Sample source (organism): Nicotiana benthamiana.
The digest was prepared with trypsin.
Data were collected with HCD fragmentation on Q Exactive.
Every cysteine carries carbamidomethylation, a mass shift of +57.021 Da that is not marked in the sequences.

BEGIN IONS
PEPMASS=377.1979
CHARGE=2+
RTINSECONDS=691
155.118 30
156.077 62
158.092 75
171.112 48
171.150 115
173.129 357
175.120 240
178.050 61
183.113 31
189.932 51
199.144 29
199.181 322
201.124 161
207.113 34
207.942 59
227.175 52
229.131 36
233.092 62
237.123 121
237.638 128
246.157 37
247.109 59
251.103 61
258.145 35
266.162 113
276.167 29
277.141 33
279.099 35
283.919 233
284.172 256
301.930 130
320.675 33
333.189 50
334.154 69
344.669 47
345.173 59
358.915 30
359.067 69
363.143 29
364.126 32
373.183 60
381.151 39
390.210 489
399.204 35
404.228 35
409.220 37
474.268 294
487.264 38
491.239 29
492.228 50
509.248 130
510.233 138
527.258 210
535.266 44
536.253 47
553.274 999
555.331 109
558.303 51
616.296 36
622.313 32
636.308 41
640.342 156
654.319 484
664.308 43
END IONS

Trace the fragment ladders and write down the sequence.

The precursor is at m/z 377.1979, its charge is 2+, and its neutral mass is 752.381 Da.

From the C-terminus, the y series, with water plus one proton (19.018) as its origin:
y1 175.120: +156.102 = R
y2 246.157: +71.037 = A
y3 333.189: +87.032 = S
y4 390.210: +57.021 = G
y5 553.274: +163.064 = Y
y6 654.319: +101.045 = T
The gap from the last y ion to the whole peptide (MH+) is 99.07, which corresponds to V

Record: peptide VTYGSAR, matched; mass 752.382 Da, calculated.

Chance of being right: 99%
Fragment matches: y1 (175.120); y2 (246.157); y3 (333.189); y4 (390.210); y5 (553.274); y5^2+ (277.141); y6 (654.319); b2 (201.124); y1-NH3 (158.092); y2-NH3 (229.131); y4-NH3 (373.183); y5-H2O (535.266); y5-NH3 (536.253); y6-H2O (636.308); b2-H2O (183.113); a2 (173.129)